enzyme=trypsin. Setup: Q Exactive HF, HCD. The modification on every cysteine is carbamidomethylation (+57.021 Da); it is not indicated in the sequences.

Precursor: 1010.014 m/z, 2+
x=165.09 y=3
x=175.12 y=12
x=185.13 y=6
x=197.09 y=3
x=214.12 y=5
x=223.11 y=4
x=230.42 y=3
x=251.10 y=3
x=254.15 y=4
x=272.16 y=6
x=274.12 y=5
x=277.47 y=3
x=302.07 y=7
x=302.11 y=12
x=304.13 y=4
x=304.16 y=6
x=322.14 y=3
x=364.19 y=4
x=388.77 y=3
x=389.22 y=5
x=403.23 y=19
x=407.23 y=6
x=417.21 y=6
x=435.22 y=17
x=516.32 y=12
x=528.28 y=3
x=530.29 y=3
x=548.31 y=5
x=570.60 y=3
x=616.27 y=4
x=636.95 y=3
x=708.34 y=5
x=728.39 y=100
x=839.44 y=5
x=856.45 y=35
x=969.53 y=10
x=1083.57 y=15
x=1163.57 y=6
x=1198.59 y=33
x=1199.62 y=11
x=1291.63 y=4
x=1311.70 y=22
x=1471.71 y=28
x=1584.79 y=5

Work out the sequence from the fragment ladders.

Converting the precursor at m/z 1010.014 (2+) to neutral mass gives 2018.013 Da.

The y ions, taken from the C-terminus, build up from water plus a proton (19.018):
y1 175.12: +156.10 = R
y2 304.16: +129.04 = E
y3 403.23: +99.07 = V
y4 516.32: +113.09 = L/I
y6 728.39: +212.07 = possibly D + P (order not shown)
y7 856.45: +128.06 = Q
y8 969.53: +113.08 = L/I
y9 1083.57: +114.04 = N
y10 1198.59: +115.02 = D
y12 1471.71: +273.12 = possibly C(+57.02) + L/I, or S + W (order not shown)
y13 1584.79: +113.08 = L/I
Step from the final y ion to the whole peptide (MH+): 434.23 = an unread stretch

The b ladder begins at 1.007 (a proton) and is read from the N-terminus:
b2 185.13: +184.12 = possibly A + L/I (order not shown)
b3 272.16: +87.03 = S
b4 435.22: +163.06 = Y
b5 548.31: +113.09 = L/I
b6 708.34: +160.03 = C(+57.02)
b? 1163.57: +455.23 = an unread stretch
b? 1291.63: +128.06 = Q

b 708.34 plus y 1198.59 differs from the neutral mass plus two protons by 113.10 = L/I

Partial sequence: (184.12 Da)SYLCLDNLQ(212.07 Da)LVER. Leu and Ile weigh the same, so both are written L.

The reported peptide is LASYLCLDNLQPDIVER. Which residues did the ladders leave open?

LA weighs 184.121, for the gap of 184.12.
PD weighs 212.080, for the gap of 212.07.
Total: 2018.014 Da calculated, 2018.013 Da from the precursor.

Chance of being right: 99%
Annotation: 175.12: y1, 185.13: b2, 223.11: int(SY-CO), 251.10: int(SY), 254.15: b3-H2O, 272.16: b3, 274.12: int(LC), 304.13: int(ASY-H2O), 304.16: y2, 322.14: int(ASY), 364.19: int(SYL), 403.23: y3, 407.23: a4, 417.21: b4-H2O, 435.22: b4, 516.32: y4, 530.29: b5-H2O, 548.31: b5, 708.34: b6, 728.39: y6, 839.44: y7-NH3, 856.45: y7, 969.53: y8, 1083.57: y9, 1163.57: b10, 1198.59: y10, 1291.63: b11, 1311.70: y11, 1471.71: y12, 1584.79: y13